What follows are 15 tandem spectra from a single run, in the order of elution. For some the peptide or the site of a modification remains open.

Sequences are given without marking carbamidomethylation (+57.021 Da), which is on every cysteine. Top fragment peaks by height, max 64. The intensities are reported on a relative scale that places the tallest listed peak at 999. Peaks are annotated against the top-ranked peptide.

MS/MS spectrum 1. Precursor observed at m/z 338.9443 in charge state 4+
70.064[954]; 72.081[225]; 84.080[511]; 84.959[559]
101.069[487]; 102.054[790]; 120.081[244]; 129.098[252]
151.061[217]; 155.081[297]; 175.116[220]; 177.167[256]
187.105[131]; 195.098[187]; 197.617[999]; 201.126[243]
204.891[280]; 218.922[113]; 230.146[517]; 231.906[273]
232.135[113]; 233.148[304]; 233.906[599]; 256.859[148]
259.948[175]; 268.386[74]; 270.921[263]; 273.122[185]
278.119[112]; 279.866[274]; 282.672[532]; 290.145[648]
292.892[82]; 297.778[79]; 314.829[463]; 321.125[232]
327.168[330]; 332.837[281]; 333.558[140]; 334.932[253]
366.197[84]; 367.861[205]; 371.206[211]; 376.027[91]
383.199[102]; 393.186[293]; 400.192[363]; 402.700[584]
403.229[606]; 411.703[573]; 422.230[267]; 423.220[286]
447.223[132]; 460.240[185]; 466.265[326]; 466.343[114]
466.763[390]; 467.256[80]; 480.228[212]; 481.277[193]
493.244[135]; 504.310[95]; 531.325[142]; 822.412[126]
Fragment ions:
- 175.12: y1
- 290.15: y2
- 403.23: y3
- 531.33: y4
- 466.27: y8++
- 422.23: b3
- 822.41: b7
- 273.12: y2-NH3
- 466.76: b8-H2O++
- 467.26: b8-NH3++
- 72.08: imm(V)
- 84.08: imm(K-NH3)
- 102.05: imm(E)
Interpretation: RQHAVETKLDR
Assignment confidence: strong, 90%
Formula: C56H97N21O18
Precursor error: +11.8 ppm

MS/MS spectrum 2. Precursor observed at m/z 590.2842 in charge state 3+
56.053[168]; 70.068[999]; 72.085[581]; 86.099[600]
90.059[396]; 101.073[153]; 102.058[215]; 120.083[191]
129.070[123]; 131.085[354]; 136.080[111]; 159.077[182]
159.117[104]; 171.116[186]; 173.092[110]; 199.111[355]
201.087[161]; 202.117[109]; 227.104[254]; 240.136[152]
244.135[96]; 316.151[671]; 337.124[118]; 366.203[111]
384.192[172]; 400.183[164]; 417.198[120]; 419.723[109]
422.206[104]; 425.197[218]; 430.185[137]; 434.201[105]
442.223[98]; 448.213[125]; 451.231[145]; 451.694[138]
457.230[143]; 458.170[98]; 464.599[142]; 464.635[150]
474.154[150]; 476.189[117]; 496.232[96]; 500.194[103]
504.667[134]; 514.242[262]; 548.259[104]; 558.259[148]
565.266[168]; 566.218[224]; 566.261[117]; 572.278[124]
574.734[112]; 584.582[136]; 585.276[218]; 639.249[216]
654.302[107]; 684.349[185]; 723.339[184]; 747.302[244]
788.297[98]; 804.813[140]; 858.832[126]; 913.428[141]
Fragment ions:
- 316.15: y3
- 417.20: y4
- 514.24: y5
- 585.28: y6
- 913.43: y10
- 442.22: b4
- 684.35: b6
- 201.09: y2-H2O
- 496.23: y5-H2O
- 425.20: b4-NH3
- 86.10: imm(L/I)
Interpretation: IEQAELTAGAEAAPTPEA
Assignment confidence: strong, 90%
Formula: C75H121N19O30
Precursor error: -12.4 ppm

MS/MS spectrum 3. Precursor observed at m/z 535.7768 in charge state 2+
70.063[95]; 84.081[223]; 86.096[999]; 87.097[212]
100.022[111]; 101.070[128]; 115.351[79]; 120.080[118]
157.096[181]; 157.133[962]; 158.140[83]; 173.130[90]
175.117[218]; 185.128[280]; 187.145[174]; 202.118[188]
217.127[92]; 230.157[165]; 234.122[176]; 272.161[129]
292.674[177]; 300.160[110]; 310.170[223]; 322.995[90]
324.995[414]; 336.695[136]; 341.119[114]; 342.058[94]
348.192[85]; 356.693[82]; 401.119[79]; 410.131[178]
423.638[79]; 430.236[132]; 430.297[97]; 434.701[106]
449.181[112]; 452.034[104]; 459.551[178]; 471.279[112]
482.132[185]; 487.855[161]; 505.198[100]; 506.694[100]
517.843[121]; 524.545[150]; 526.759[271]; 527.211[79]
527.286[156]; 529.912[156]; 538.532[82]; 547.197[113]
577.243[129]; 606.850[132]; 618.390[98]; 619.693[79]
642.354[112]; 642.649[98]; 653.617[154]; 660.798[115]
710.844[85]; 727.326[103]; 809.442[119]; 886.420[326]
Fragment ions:
- 310.17: y2
- 886.42: y7
- 185.13: b2
- 272.16: b3
- 434.70: y7-H2O++
- 157.13: a2
- 526.76: parent-H2O++
- 84.08: imm(K-NH3)
- 86.10: imm(L/I)
- 87.10: imm(L/I) M+1
Interpretation: ALSGWM[+15.9949]VYK
Assignment confidence: moderate, 70%

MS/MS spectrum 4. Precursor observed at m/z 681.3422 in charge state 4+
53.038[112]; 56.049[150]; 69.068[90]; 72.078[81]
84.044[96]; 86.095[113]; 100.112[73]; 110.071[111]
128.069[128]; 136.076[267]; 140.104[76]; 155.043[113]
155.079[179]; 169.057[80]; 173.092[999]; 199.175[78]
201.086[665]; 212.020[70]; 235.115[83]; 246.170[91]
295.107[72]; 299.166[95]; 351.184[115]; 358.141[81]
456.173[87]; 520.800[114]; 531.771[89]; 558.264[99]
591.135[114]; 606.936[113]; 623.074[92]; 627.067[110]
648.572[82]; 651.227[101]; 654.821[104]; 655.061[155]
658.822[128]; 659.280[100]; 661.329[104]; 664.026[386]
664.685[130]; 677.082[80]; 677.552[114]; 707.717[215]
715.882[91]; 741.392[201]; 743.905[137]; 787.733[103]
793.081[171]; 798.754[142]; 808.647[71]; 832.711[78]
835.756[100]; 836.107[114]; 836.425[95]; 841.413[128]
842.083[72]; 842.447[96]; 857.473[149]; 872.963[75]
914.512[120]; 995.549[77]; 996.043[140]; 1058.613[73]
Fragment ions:
- 1058.61: y10
- 743.91: y14++
- 857.47: y16++
- 995.55: y18++
- 664.03: y18+++
- 707.72: y19+++
- 741.39: y20+++
- 841.41: y23+++
- 201.09: b2
- 520.80: y10-H2O++
- 173.09: a2
- 677.08: parent-NH3++++
- 72.08: imm(V)
- 84.04: imm(E-H2O)
- 86.10: imm(L/I)
- 110.07: imm(H)
- 136.08: imm(Y)
- 996.04: y18++ M+1
Interpretation: AEEGNTMYINIGPHHPATHGVLHVK
Assignment confidence: strong, 90%
Formula: C120H184N36O35S
Precursor error: -1.8 ppm

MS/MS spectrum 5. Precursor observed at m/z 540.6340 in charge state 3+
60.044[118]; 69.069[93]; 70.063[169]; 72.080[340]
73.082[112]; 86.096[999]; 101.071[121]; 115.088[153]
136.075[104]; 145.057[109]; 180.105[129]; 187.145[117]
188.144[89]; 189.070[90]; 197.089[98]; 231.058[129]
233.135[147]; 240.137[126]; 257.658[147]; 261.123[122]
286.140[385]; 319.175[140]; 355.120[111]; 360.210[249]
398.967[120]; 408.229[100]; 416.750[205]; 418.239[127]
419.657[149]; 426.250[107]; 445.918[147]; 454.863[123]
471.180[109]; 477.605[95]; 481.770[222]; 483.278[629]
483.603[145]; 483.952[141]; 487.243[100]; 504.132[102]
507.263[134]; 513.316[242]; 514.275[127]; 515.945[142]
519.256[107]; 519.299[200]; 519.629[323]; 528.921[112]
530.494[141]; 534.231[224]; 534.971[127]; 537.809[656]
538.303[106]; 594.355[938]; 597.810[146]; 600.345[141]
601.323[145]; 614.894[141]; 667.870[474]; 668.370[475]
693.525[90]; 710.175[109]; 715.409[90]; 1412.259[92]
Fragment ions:
- 426.25: y4
- 360.21: y6++
- 416.75: y7++
- 537.81: y9++
- 594.36: y10++
- 667.87: y11++
- 483.28: y12+++
- 286.14: b3
- 597.81: b10++
- 408.23: y7-NH3++
- 715.41: y12-H2O++
- 519.30: parent-CH4SO+++
- 70.06: imm(P)
- 86.10: imm(L/I)
- 519.63: parent-CH4SO+++ M+1
- 668.37: y11++ M+1
Interpretation: GDIM[+15.9949]LLEIHRPGPR
Assignment confidence: strong, 90%
Formula: C70H118N22O20S
Precursor error: +11.6 ppm

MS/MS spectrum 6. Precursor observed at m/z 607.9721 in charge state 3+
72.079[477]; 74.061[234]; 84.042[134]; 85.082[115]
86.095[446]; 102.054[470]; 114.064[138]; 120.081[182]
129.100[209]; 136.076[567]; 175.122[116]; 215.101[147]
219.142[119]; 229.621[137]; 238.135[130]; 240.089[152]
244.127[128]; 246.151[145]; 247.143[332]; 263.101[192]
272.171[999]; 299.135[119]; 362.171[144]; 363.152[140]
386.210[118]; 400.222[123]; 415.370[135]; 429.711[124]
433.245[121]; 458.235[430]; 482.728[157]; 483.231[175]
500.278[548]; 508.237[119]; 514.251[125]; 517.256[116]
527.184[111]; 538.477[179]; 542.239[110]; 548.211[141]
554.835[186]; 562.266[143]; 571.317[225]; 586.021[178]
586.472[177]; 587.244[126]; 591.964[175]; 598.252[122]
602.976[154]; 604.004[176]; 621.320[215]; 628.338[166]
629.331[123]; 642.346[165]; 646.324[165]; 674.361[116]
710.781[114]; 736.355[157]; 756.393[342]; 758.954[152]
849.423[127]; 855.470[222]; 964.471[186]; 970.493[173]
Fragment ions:
- 175.12: y1
- 272.17: y2
- 500.28: y4
- 628.34: y5
- 429.71: y7++
- 244.13: b2
- 508.24: b4
- 621.32: b5
- 736.36: b6
- 849.42: b7
- 964.47: b8
- 482.73: b8++
- 86.10: imm(L/I)
- 102.05: imm(E)
- 136.08: imm(Y)
- 483.23: b8++ M+1
Interpretation: DKYTIDIDTEQIDPR
Assignment confidence: very strong, 99%
Formula: C78H124N20O30
Precursor error: +8.4 ppm
Probably mixed in: VFDVNALPDAR, 2+, precursor 608.82. Ions: b2 247.14, b3 362.17, y4 458.24, y5 571.32, y7 756.39, y9 970.49

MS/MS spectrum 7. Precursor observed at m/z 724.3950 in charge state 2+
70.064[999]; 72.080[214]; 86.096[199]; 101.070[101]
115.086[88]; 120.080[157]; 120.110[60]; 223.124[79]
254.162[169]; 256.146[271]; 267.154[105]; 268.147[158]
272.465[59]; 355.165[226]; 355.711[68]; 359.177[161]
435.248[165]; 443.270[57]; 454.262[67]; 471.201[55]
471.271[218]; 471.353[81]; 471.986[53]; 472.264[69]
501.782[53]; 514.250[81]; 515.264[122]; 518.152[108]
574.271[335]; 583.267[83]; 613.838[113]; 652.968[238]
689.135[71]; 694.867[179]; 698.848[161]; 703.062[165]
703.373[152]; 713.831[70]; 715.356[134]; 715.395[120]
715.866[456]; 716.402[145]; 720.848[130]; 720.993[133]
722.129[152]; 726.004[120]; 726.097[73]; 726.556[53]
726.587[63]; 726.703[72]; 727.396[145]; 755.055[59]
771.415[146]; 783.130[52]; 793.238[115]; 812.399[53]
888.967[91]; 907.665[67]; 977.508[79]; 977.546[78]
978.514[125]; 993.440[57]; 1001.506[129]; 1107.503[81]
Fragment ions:
- 977.51: y9
- 471.27: b4
- 715.40: b6
- 254.16: y2-H2O
- 812.40: b8-NH3
- 443.27: a4
- 70.06: imm(P)
- 72.08: imm(V)
- 86.10: imm(L/I)
- 101.07: imm(Q)
- 120.08: imm(F)
Interpretation: VSQRPFGGLSFPR
Assignment confidence: weak, 60%

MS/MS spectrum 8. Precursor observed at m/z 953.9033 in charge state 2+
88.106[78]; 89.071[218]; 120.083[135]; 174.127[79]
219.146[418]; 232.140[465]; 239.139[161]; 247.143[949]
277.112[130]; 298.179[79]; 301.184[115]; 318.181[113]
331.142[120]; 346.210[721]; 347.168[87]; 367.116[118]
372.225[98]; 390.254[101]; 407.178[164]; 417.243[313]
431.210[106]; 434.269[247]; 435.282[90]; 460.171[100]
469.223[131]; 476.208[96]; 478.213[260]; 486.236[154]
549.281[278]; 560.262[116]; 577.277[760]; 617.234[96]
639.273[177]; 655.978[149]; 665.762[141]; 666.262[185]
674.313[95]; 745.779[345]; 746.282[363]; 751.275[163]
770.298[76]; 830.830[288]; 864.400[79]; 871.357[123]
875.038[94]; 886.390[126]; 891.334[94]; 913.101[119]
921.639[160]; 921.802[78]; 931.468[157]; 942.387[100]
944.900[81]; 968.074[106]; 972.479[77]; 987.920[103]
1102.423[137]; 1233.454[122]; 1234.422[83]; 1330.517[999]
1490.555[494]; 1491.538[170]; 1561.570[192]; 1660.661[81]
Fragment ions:
- 232.14: y2
- 347.17: y3
- 476.21: y4
- 639.27: y5
- 871.36: y7
- 942.39: y8
- 1102.42: y9
- 1233.45: y10
- 617.23: y10++
- 1330.52: y11
- 665.76: y11++
- 1490.56: y12
- 745.78: y12++
- 1561.57: y13
- 1660.66: y14
- 830.83: y14++
- 247.14: b2
- 346.21: b3
- 417.24: b4
- 577.28: b5
- 219.15: a2
- 549.28: a5
- 944.90: parent-H2O++
- 331.14: int(VAC)
- 120.08: imm(F)
- 666.26: y11++ M+1
- 746.28: y12++ M+1
Interpretation: FVVACPMCATMYEDGR
Assignment confidence: very strong, 99%
Formula: C80H123N21O25S4
Precursor error: +2.0 ppm

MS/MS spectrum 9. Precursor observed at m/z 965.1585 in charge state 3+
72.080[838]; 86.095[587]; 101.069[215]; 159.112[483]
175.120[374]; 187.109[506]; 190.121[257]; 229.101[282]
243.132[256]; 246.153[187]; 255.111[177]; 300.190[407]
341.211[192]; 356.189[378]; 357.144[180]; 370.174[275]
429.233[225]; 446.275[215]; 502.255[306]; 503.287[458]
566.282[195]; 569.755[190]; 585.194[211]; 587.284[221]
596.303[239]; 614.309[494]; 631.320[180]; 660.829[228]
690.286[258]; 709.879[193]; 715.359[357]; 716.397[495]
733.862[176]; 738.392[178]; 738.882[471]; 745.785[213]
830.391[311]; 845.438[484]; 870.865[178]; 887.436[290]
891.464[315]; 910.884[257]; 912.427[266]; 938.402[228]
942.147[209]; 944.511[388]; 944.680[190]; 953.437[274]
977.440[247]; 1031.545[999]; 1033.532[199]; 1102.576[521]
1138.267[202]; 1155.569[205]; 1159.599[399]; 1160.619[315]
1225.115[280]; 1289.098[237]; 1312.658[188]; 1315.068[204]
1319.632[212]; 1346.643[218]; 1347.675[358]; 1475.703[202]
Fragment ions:
- 175.12: y1
- 246.15: y2
- 446.28: y4
- 503.29: y5
- 716.40: y7
- 845.44: y8
- 944.51: y9
- 1031.55: y10
- 1102.58: y11
- 1159.60: y12
- 1347.68: y14
- 187.11: b2
- 300.19: b3
- 429.23: b4
- 614.31: b6
- 715.36: b7
- 830.39: b8
- 977.44: b9
- 1319.63: b12
- 1289.10: y25-NH3++
- 596.30: b6-H2O
- 159.11: a2
- 243.13: int(IE)
- 356.19: int(QVQ)
- 72.08: imm(V)
- 86.10: imm(L/I)
- 101.07: imm(Q)
Interpretation: SVIEGQTDFTIQVQSTGASVENVGSLAR
Assignment confidence: very strong, 99%
Formula: C122H201N35O46
Precursor error: +2.5 ppm

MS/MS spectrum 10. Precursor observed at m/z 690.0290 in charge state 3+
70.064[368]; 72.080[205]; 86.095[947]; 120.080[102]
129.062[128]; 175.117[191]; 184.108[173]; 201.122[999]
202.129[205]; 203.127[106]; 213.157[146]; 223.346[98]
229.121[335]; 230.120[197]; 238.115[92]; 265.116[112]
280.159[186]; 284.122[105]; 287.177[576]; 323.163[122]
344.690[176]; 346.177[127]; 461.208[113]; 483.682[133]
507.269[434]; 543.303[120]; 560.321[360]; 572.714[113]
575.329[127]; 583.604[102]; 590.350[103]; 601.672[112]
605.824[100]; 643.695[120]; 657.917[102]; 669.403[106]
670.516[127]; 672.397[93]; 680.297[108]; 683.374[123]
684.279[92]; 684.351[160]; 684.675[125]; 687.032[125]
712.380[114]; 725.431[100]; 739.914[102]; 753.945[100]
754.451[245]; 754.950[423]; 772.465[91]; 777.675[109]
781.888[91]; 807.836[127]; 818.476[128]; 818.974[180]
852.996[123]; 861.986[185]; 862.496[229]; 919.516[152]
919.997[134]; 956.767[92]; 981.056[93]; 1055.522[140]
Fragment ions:
- 175.12: y1
- 287.18: y4++
- 344.69: y5++
- 507.27: y8++
- 201.12: b3++
- 712.38: b6
- 1055.52: b9
- 684.35: parent-NH3+++
- 70.06: imm(P)
- 72.08: imm(V)
- 86.10: imm(L/I)
- 120.08: imm(F)
Interpretation: RFPVPDLDDLPDDLRER
Assignment confidence: strong, 90%
Formula: C90H142N26O30
Precursor error: +12.9 ppm

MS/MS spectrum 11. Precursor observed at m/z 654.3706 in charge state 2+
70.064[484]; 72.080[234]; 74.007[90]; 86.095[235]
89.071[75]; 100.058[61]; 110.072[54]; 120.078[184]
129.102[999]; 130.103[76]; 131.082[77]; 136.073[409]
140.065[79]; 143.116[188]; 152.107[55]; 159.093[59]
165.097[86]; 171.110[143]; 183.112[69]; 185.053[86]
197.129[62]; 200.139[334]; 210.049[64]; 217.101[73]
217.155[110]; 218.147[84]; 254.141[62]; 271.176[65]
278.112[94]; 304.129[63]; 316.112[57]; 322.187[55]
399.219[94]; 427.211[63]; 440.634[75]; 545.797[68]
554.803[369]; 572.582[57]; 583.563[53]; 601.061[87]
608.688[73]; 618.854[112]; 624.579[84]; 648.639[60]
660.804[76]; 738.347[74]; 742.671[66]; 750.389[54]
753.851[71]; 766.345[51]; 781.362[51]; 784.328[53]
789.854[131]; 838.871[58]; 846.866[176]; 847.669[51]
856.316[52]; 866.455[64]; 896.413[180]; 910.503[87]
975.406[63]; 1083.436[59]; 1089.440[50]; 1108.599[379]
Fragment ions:
- 218.15: y2
- 910.50: y8
- 1108.60: y10
- 554.80: y10++
- 618.85: y11++
- 200.14: b2
- 545.80: b10++
- 129.10: y1-H2O
- 183.11: b2-NH3
- 70.06: imm(P)
- 86.10: imm(L/I)
Interpretation: AKPTDIFGFLAK
Assignment confidence: strong, 90%
Formula: C63H98N14O16
Precursor error: -1.4 ppm

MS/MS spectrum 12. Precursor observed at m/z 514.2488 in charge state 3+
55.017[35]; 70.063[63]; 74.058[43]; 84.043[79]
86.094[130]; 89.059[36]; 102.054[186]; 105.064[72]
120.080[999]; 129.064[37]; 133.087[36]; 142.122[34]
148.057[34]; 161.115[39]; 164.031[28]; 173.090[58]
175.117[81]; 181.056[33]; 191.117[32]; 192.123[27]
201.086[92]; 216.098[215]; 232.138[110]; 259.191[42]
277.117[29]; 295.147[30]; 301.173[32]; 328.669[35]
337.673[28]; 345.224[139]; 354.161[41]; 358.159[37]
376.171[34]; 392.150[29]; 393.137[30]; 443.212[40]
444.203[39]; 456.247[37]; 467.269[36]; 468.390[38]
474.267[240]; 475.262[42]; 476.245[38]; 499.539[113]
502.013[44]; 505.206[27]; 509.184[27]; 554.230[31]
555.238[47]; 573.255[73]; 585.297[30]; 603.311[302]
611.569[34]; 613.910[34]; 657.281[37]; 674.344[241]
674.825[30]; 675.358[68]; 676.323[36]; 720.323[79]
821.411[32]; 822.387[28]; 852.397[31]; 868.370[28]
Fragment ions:
- 175.12: y1
- 232.14: y2
- 345.22: y3
- 474.27: y4
- 603.31: y5
- 674.34: y6
- 337.67: y6++
- 821.41: y7
- 216.10: b2
- 444.20: b4
- 573.26: b5
- 720.32: b6
- 585.30: y5-H2O
- 328.67: y6-H2O++
- 555.24: b5-H2O
- 173.09: int(AE-CO)
- 201.09: int(AE)
- 277.12: int(EF)
- 358.16: int(IDE)
- 443.21: int(AEEL)
- 84.04: imm(E-H2O)
- 86.09: imm(L/I)
- 102.05: imm(E)
- 120.08: imm(F)
Interpretation: SQIDEFFAEELGR
Assignment confidence: very strong, 99%
Formula: C68H101N17O24
Precursor error: +2.6 ppm

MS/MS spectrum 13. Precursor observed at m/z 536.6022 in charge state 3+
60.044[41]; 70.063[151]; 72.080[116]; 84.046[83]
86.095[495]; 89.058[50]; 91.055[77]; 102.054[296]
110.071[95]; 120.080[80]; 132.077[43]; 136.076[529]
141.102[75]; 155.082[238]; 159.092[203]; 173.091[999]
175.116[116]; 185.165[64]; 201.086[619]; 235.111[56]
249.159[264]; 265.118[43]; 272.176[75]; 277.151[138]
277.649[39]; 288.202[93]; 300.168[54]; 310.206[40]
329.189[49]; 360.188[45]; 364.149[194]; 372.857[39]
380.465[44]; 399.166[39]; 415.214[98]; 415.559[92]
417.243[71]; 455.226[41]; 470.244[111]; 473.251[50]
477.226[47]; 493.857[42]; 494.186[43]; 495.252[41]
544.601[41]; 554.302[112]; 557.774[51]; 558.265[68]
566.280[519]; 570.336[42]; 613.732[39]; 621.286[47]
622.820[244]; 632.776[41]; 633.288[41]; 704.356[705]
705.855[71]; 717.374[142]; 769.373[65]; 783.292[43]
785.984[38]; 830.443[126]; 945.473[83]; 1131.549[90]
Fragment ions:
- 175.12: y1
- 288.20: y2
- 417.24: y3
- 554.30: y4
- 277.65: y4++
- 717.37: y5
- 830.44: y6
- 945.47: y7
- 1131.55: y8
- 566.28: y8++
- 622.82: y9++
- 704.36: y10++
- 201.09: b2
- 364.15: b3
- 477.23: b4
- 557.77: y8-NH3++
- 173.09: a2
- 249.16: int(YL-CO)
- 272.18: int(LW-CO)
- 277.15: int(YL)
- 300.17: int(LW)
- 86.10: imm(L/I)
- 102.05: imm(E)
- 110.07: imm(H)
- 136.08: imm(Y)
- 159.09: imm(W)
Interpretation: AEYLWDIYHELR
Assignment confidence: very strong, 99%
Formula: C76H106N18O21
Precursor error: +4.2 ppm

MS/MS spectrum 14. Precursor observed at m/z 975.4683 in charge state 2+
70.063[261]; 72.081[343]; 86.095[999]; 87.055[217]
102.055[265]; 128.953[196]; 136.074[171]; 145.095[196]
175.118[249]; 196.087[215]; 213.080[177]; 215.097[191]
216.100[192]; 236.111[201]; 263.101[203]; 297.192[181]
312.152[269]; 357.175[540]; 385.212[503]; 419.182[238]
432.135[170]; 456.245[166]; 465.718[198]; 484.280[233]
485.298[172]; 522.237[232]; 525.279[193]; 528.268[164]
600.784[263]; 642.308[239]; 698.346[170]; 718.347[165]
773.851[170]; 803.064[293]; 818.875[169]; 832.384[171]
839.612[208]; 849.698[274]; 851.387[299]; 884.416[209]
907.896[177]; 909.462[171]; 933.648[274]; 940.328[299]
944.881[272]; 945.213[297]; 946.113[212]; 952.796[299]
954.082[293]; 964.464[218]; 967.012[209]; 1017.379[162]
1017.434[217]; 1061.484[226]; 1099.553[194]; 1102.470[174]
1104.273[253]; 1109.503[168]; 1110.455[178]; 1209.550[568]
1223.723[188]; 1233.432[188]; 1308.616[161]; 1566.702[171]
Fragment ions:
- 175.12: y1
- 851.39: y7
- 964.46: y8
- 1209.55: y10
- 1308.62: y11
- 818.88: y15++
- 385.21: b4
- 456.25: b5
- 642.31: b7
- 1099.55: b11
- 718.35: y6-H2O
- 1061.48: y9-NH3
- 357.18: int(VAAD)
- 72.08: imm(V)
- 86.10: imm(L/I)
- 87.06: imm(N)
Interpretation: DVVAADAVMNIDDDALFR
Assignment confidence: strong, 90%
Formula: C83H132N22O30S
Precursor error: +1.0 ppm

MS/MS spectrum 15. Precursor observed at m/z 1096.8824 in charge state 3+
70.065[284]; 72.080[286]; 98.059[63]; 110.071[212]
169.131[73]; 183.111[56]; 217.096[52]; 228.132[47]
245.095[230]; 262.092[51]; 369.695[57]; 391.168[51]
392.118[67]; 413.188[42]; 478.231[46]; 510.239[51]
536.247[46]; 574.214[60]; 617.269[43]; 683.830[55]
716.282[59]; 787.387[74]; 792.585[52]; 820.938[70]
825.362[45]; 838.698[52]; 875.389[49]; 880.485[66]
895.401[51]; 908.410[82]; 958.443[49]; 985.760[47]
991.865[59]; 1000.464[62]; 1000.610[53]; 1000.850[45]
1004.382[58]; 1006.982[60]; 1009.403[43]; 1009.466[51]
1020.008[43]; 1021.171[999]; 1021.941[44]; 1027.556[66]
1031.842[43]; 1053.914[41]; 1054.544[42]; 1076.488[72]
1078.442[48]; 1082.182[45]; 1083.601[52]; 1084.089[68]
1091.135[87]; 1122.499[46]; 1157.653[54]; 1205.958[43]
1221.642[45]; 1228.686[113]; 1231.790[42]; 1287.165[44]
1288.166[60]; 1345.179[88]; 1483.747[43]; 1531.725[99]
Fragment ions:
- 1228.69: y12
- 1083.60: y20++
- 1221.64: y22++
- 1287.17: y23++
- 228.13: b3
- 716.28: b7
- 1027.56: y10-NH3
- 880.49: y17-H2O++
- 413.19: int(QFH)
- 510.24: int(QFHP)
- 70.07: imm(P)
- 72.08: imm(V)
- 110.07: imm(H)
Interpretation: AGVPM[+15.9949]EDMEFIQFHPTTLPSTGVLITEGVR
Assignment confidence: weak, 60%

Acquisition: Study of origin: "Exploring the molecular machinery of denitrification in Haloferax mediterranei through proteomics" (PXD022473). The sample comes from Haloferax mediterranei ATCC 33500. Experimental condition: strain: R-4 (ATCC 33500); material: membrane fraction (detergent micelles); genotype: wild type; treatment: anaerobic with 50 mM nitrate (denitrifying); time: 6 days anaerobic incubation; medium: 20% salt water with 0.5% yeast extract; extract: Triton X-100 solubilised membrane proteins; method: reversed-phase peptide LC, positive ESI QTOF, Auto MS/MS. Protease: trypsin. The technique used to fragment the peptides was CID.